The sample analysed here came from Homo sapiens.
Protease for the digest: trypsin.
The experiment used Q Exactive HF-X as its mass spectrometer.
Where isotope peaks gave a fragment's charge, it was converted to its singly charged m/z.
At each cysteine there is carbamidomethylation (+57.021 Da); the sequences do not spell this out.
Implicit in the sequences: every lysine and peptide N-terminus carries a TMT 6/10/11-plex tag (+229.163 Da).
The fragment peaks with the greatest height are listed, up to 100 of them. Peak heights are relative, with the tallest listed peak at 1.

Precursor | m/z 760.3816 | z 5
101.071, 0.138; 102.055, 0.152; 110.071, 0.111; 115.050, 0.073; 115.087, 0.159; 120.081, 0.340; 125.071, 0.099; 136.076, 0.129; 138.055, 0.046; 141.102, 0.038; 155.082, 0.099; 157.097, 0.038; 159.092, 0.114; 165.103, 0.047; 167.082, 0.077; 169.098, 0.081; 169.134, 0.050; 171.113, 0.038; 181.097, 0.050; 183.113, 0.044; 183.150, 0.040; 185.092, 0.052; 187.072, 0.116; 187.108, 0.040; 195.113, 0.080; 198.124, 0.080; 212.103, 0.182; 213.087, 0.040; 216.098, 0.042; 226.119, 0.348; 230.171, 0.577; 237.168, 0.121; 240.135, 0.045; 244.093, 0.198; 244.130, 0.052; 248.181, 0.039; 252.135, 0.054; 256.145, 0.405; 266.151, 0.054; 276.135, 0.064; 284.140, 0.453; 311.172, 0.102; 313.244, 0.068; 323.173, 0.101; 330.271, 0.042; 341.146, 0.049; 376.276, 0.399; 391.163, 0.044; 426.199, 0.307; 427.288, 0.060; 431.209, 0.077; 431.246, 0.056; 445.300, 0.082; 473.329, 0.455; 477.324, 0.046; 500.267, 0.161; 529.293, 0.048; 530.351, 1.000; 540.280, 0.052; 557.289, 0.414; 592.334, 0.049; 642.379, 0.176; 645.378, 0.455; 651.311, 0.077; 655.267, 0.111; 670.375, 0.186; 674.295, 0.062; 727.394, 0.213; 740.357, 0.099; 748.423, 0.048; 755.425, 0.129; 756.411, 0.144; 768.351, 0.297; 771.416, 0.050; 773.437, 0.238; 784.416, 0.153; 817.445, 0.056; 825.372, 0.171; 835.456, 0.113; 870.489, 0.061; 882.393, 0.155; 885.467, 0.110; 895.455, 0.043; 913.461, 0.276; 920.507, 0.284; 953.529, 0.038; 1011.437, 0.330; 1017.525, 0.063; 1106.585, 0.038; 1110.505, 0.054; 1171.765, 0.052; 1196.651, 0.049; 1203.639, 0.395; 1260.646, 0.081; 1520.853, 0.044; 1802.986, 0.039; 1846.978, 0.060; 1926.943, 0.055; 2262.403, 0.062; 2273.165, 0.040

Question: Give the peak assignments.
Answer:
Q immonium: 101.071
E immonium: 102.055
internal-GG: 115.050
F immonium: 120.081
internal-GP: 155.082
internal-GV: 157.097
W immonium: 159.092
internal-VS-H2O: 169.098
internal-GL: 171.113
internal-DP-CO: 185.092
internal-GE: 187.072
internal-VS: 187.108
internal-PQ-CO: 198.124
internal-PN: 212.103
internal-DP: 213.087
internal-QD-CO: 216.098
internal-PQ: 226.119
cleaved tag: 230.171
y2++: 237.168
internal-QD: 244.093
internal-VSG: 244.130
internal-PW-CO: 256.145
internal-FQ: 276.135
internal-PW: 284.140
internal-PNV: 311.172
internal-PQP: 323.173
internal-DPQ: 341.146
y1: 376.276
internal-FQD: 391.163
internal-PNVD: 426.199
internal-SK-H2O: 427.288
internal-PWF: 431.209
b2: 431.246
internal-SK: 445.300
y2: 473.329
b3-H3PO4: 500.267
y3: 530.351
b4-H3PO4: 557.289
internal-M[+15.9949]SK: 592.334
y4: 645.378
internal-PNVDPQ: 651.311
b4: 655.267
b5-H3PO4: 670.375
internal-PWFQD: 674.295
b6-H3PO4: 727.394
a5: 740.357
y5-H2O: 755.425
y5-NH3: 756.411
b5: 768.351
y5: 773.437
b7-H3PO4: 784.416
b6: 825.372
b7: 882.393
b8-H3PO4: 913.461
y6: 920.507
b8: 1011.437
y7: 1106.585
b9: 1110.505
y8: 1203.639
b15-H3PO4: 1846.978
b15-H2O: 1926.943

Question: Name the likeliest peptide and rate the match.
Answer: {"SNS[+79.9663]GLGGEVSGVM[+15.9949]SKPNVDPQPWFQDGPK": 0.98}